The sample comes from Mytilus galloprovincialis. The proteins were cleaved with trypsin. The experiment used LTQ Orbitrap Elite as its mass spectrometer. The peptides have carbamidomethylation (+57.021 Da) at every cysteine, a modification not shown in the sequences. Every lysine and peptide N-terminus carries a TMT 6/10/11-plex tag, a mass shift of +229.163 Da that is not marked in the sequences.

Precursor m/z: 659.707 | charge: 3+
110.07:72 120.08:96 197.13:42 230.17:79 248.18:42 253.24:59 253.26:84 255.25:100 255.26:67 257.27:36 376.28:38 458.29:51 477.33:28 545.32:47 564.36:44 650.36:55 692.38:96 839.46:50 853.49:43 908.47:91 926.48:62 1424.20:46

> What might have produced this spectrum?
LDSFFSVVSTTSTK (high, 99%)

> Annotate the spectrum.
120.08 → Imm-F
230.17 → tag ion
376.28 → y1
458.29 → b2
477.33 → y2
545.32 → b3
564.36 → y3
692.38 → b4
839.46 → b5
853.49 → y6
908.47 → b6-H2O
926.48 → b6

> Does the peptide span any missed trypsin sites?
Zero.

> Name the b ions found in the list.
b2, b3, b4, b5 and b6.

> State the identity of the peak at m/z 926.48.
You are looking at b6 at m/z 926.48, which corresponds to the first 6 residues (LDSFFS), charge 1+.

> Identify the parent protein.
Flap endonuclease 1 (MGAL_10B069930, A0A8B6DWM5), residues 340 to 353; number of other genes with the same peptide: 1.